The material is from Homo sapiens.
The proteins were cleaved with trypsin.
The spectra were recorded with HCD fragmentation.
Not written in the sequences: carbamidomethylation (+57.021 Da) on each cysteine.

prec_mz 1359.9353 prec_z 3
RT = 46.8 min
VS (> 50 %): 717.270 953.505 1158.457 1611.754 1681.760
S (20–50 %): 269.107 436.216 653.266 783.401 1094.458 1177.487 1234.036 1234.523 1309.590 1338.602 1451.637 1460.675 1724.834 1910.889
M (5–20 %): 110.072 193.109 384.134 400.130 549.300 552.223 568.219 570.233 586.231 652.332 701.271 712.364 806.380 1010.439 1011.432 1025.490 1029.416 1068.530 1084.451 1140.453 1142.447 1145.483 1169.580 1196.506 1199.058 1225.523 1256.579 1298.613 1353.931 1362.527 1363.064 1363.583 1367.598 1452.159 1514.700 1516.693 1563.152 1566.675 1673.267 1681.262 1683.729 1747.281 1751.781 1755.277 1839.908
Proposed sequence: HMDSVM(ox)PSQEPPVDDKNEDADLPSEETDGIAYISSSR (secure, 98%)
Formula: C168H261N45O69S2; Monoisotopic mass: 4076.7739 Da; Precursor error: +2.5 ppm; Source protein: Protein kinase C zeta type (PRKCZ, Q05513); Observed mass: 4076.784 Da; Residues whose order the peaks leave open: H1-M2, S4-V5, P7-Q9, P11-V13, K16-D19, A20-D21, S24-E25, G29-I30, S34-R37
What each peak is:
110.072 → imm H
269.107 → b2
384.134 → b3
436.216 → y4
549.300 → y5
552.223 → b5-H2O
570.233 → b5
652.332 → internal-PPVDDK
712.364 → y6
717.270 → b6
783.401 → y7
806.380 → y15²⁺
953.505 → y9
1029.416 → b9
1068.530 → y10
1084.451 → b19²⁺
1094.458 → b10-CH4SO
1140.453 → b10-H2O
1158.457 → b10
1169.580 → y11
1177.487 → b21²⁺
1199.058 → y22²⁺
1225.523 → b22-NH3²⁺
1234.036 → b22²⁺
1256.579 → y23²⁺
1298.613 → y12
1338.602 → precursor-CH4SO³⁺
1353.931 → precursor-H2O³⁺
1451.637 → b13
1452.159 → y27-NH3²⁺
1460.675 → y27²⁺
1514.700 → y14
1516.693 → y28-NH3²⁺
1563.152 → b28²⁺
1566.675 → b14
1611.754 → y15
1681.262 → y31²⁺
1681.760 → y31²⁺ iso1
1683.729 → b31²⁺
1724.834 → y16
1910.889 → y18